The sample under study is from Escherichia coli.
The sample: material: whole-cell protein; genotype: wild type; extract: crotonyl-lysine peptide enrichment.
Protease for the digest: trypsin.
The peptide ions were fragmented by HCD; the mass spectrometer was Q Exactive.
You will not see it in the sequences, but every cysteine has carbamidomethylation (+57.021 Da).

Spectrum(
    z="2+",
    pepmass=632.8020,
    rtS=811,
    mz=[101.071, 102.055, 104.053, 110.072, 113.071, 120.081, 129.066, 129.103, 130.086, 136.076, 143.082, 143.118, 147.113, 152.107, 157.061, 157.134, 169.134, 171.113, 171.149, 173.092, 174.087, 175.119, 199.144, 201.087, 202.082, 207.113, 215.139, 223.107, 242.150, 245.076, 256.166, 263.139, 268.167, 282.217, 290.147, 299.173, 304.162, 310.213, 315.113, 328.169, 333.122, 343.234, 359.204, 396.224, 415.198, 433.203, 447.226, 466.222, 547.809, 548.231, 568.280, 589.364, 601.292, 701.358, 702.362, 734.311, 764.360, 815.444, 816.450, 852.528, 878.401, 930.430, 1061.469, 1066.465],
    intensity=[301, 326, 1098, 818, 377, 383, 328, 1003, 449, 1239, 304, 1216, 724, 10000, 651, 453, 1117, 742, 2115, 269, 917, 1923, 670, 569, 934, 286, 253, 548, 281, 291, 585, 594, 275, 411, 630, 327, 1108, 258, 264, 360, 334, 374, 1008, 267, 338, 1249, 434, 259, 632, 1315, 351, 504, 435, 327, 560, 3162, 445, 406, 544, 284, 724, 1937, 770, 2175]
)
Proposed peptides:
1. VVGMNYK(cr)DDR | 99%
Modified residues: crotonylation on K7
Chemical formula: C54H85N15O18S
Bonds covered: 7 of 9
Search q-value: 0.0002
Source protein: Thiol:disulfide interchange protein DsbE (dsbE, P0AA87)
Protein positions: 100-109
Organism: Escherichia coli
Neutral mass: 1263.589 Da
Order taken from the database: K7-D8
Labelled peaks:
| m/z | ion |
|---|---|
| 104.053 | Imm-M |
| 136.076 | Imm-Y |
| 171.149 | a2 |
| 175.119 | y1 |
| 199.144 | b2 |
| 256.166 | b3 |
| 290.147 | y2 |
| 601.292 | y4 |
| 764.360 | y5 |
| 878.401 | y6 |
| 1066.465 | y8 |